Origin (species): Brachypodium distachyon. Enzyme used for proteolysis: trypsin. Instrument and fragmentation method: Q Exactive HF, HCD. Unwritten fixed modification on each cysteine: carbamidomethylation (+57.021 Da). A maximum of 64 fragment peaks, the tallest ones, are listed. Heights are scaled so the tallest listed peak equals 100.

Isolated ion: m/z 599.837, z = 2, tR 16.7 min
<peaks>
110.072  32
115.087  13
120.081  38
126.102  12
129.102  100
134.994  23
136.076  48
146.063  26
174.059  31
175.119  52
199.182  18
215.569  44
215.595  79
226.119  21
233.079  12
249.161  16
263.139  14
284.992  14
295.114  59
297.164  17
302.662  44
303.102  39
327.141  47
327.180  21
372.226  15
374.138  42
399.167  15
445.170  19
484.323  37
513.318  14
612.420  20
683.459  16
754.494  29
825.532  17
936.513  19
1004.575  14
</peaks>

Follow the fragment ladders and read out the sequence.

The precursor ion at m/z 599.837 carries charge 2+, so its neutral mass is 1197.659 Da.

y series, read from the C-terminus, beginning at water plus a proton (19.018):
y1 175.119: +156.101 = R
y? 484.323: +309.204 = an unresolved gap
y? 612.420: +128.097 = K
y? 683.459: +71.039 = A
y? 754.494: +71.035 = A
y? 825.532: +71.038 = A
Delta (MH+ - last y): 373.13 = an unresolved gap

b ladder (N-terminus first), start = proton (1.007):
b1 174.059: +173.052 = M with the terminal +42.01
b2 303.102: +129.043 = E
b3 374.138: +71.036 = A

Combined: (ac)-MEAAAAK<gap 309.204>R. These steps give only the mass of each gap.

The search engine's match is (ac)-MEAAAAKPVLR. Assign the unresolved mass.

309.204 Da is PVL, whose residues add up to 309.205.
Whole peptide: calculated 1197.654 Da, measured 1197.659.

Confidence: near certain, 99%
Explained peaks: 146.063 a1 | 174.059 b1 | 175.119 y1 | 303.102 b2 | 374.138 b3 | 484.323 y4 | 612.420 y5 | 683.459 y6 | 754.494 y7 | 825.532 y8